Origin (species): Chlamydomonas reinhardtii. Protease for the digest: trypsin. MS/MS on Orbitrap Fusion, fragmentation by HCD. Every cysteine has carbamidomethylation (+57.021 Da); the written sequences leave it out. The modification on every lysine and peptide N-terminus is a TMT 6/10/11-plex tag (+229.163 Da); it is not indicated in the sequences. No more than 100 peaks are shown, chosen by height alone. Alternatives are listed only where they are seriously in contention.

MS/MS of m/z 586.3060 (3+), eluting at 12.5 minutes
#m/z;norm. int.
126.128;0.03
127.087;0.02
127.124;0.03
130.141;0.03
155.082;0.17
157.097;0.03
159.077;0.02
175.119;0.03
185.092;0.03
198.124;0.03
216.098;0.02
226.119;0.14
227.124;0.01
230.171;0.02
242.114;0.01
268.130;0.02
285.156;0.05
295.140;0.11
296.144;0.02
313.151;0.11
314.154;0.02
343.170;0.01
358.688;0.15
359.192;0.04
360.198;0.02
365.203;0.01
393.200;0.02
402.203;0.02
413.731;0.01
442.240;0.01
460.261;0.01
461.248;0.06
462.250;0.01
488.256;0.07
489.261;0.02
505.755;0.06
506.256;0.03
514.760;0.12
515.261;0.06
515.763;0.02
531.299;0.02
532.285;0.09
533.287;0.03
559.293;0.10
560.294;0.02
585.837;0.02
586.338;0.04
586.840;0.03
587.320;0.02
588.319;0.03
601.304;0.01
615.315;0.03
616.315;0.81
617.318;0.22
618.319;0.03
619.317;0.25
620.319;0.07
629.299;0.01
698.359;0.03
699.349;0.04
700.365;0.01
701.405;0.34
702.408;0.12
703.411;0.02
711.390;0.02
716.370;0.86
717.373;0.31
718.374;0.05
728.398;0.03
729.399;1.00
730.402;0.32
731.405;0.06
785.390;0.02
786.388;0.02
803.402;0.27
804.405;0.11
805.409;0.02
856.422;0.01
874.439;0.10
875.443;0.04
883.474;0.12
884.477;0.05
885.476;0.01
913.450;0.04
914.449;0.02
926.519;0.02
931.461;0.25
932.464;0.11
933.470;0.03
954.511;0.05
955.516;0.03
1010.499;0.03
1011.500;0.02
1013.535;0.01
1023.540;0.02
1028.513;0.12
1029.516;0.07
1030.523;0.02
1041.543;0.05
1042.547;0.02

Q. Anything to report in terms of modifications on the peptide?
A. Modifications to report: none.

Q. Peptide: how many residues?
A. 16 amino acid residues.

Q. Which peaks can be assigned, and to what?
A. [(175.119, "y1 +R"), (461.248, "y4 +TNA"), (532.285, "y5 +A"), (619.317, "y6 +S"), (716.370, "y7 +P"), (358.688, "y7++"), (803.402, "y8 +S"), (402.203, "y8++"), (874.439, "y9 +A"), (931.461, "y10 +G"), (1028.513, "y11 +P"), (514.760, "y11++"), (488.256, "b2 +EE"), (559.293, "b3 +A"), (616.315, "b4 +G"), (729.399, "b5 +L"), (883.474, "b7 +PG"), (954.511, "b8 +A"), (1041.543, "b9 +S"), (343.170, "y3-NH3"), (601.304, "y6-H2O"), (698.359, "y7-H2O"), (699.349, "y7-NH3"), (785.390, "y8-H2O"), (393.200, "y8-H2O++"), (856.422, "y9-H2O"), (913.450, "y10-H2O"), (1010.499, "y11-H2O"), (505.755, "y11-H2O++"), (711.390, "b5-H2O"), (1023.540, "b9-H2O"), (460.261, "a2"), (531.299, "a3"), (588.319, "a4"), (701.405, "a5"), (926.519, "a8"), (127.087, "int. PG-CO"), (155.082, "int. PG"), (157.097, "int. SP-CO"), (159.077, "int. AS"), (185.092, "int. SP"), (216.098, "int. TN"), (226.119, "int. PGA"), (313.151, "int. PGAS"), (230.171, "tag ion"), (126.128, "tag reporter"), (127.124, "tag reporter"), (130.141, "tag reporter"), (227.124, "int. PGA isotope"), (314.154, "int. PGAS isotope"), (359.192, "y7++ isotope"), (462.250, "y4 isotope"), (489.261, "b2 isotope"), (506.256, "y11-H2O++ isotope"), (515.261, "y11++ isotope"), (515.763, "y11++ 2nd isotope"), (533.287, "y5 isotope"), (560.294, "b3 isotope"), (617.318, "b4 isotope"), (618.319, "b4 2nd isotope"), (620.319, "y6 isotope"), (702.408, "a5 isotope"), (703.411, "a5 2nd isotope"), (717.373, "y7 isotope"), (718.374, "y7 2nd isotope"), (730.402, "b5 isotope"), (731.405, "b5 2nd isotope"), (804.405, "y8 isotope"), (805.409, "y8 2nd isotope"), (875.443, "y9 isotope"), (884.477, "b7 isotope"), (885.476, "b7 2nd isotope"), (914.449, "y10-H2O isotope"), (932.464, "y10 isotope"), (933.470, "y10 2nd isotope"), (955.516, "b8 isotope"), (1011.500, "y11-H2O isotope"), (1029.516, "y11 isotope"), (1030.523, "y11 2nd isotope"), (1042.547, "b9 isotope")]

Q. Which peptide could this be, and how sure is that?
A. EEAGLPGASPSATNAR [99%]

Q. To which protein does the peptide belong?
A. Fibrocystin-L (CHLRE_07g340450v5, A0A2K3DKH4), residues 4423 to 4438.